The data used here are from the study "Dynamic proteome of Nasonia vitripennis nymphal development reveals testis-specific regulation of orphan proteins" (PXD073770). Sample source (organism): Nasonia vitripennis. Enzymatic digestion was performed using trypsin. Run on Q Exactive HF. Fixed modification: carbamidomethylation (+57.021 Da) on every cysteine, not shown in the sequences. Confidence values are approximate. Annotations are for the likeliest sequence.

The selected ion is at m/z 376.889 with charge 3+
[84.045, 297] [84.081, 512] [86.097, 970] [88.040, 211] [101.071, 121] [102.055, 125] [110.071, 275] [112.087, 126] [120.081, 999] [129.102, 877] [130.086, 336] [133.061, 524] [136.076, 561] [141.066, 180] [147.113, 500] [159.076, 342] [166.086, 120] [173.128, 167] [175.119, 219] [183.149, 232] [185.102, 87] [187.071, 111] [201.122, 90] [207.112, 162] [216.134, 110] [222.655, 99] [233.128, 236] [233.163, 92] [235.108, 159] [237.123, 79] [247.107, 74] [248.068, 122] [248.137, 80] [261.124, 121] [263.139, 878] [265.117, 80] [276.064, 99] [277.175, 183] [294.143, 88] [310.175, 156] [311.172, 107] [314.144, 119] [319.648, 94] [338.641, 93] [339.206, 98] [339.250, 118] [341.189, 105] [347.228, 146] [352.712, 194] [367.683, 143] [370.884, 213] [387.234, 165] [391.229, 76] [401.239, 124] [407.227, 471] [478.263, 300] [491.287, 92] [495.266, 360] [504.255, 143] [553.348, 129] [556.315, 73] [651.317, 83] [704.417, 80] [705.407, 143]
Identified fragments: 84.05 -> imm. Q-NH3, 84.08 -> imm. K-NH3, 86.10 -> imm. L/I, 101.07 -> a1, 112.09 -> imm. R-NH3, 129.10 -> y1-H2O, 130.09 -> y1-NH3, 136.08 -> imm. Y, 147.11 -> y1, 248.14 -> b4-NH3²⁺, 310.18 -> y2, 352.71 -> b6-H2O²⁺, 370.88 -> precursor-H2O³⁺, 387.23 -> y6²⁺, 401.24 -> b7-H2O²⁺, 407.23 -> y3, 495.27 -> b4-NH3, 704.42 -> b6-H2O, 705.41 -> b6-NH3
Suggested sequence: QNIRPIPYK
Certainty: near certain
Chemical formula: C52H85N15O13
Theoretical neutral mass: 1127.6451 Da
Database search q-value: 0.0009
Precursor neutral mass: 1127.645 Da
Order not shown by the fragments: Q1-I3, R4-I6